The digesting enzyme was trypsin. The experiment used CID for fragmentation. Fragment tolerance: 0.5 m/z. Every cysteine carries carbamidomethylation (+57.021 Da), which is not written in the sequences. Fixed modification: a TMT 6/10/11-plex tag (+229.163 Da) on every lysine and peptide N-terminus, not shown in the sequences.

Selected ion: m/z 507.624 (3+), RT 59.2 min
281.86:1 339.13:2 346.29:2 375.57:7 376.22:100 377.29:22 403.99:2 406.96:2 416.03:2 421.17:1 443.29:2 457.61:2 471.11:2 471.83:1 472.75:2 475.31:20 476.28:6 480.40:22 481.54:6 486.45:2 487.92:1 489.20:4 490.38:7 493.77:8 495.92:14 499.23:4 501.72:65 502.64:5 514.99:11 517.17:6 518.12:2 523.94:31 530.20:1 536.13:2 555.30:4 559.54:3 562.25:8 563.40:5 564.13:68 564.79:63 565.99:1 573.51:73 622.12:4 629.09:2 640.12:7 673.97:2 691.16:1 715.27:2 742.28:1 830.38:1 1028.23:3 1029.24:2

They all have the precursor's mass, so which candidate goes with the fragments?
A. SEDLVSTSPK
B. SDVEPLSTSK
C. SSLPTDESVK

The peptide is SSLPTDESVK (C). Match counts for b and y ions: 3 for A, 3 for B and 12 for C.

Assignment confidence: high, 99%
Identified fragments: y1+ 376.22 | y1+ M+1 377.29 | y2+ 475.31 | y2+ M+1 476.28 | b7++ 480.40 | a3+ 489.20 | y7-H2O++ 493.77 | b3-H2O+ 499.23 | p-H2O+++ 501.72 | b8-H2O++ 514.99 | b3+ 517.17 | b3+ M+1 518.12 | b8++ 523.94 | y8++ 559.54 | y3+ 562.25 | b9-H2O++ 564.13 | b9++ 573.51